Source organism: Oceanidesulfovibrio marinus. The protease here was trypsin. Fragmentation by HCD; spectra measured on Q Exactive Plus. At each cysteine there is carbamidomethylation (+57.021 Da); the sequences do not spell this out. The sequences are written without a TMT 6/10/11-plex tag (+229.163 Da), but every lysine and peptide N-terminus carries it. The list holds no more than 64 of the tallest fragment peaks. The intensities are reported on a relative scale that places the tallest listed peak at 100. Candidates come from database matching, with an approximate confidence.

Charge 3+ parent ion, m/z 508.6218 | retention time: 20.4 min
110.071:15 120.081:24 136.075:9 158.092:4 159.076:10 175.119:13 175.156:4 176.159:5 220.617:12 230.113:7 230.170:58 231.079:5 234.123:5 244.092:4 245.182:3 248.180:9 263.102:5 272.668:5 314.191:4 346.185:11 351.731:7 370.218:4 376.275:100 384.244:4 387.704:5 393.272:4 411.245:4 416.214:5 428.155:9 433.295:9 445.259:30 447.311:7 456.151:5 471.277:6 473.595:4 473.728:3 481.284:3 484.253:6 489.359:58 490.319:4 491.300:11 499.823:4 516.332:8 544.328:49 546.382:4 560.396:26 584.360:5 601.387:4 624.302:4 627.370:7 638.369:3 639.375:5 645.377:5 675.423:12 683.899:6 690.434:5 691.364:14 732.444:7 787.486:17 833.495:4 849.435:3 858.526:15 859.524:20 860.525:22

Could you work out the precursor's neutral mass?
(m/z − 1.00728) × 3 = 1522.844 Da.

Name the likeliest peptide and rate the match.
SQVM(ox)TGN(deam)AIK (0.99)

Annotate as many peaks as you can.
376.275 → y1
489.359 → y2
245.182 → y2^2+
560.396 → y3
675.423 → y4
732.444 → y5
833.495 → y6
445.259 → b2
544.328 → b3
691.364 → b4
849.435 → b6
627.370 → b4-CH4SO
516.332 → a3
159.076 → int(TG)
244.092 → int(GN(deam)A)
230.170 → whole tag

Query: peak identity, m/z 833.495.
Identity of m/z 833.495: y6 - the last 6 residues (TGNAIK), charge 1+.

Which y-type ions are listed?
y1, y2, y3, y4, y5 and y6.

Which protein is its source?
2Fe-2S iron-sulfur cluster binding domain-containing protein (E8L03_11880, A0ABX6NH41), residues 700 to 709 (not unique: other genes encoding it, 1).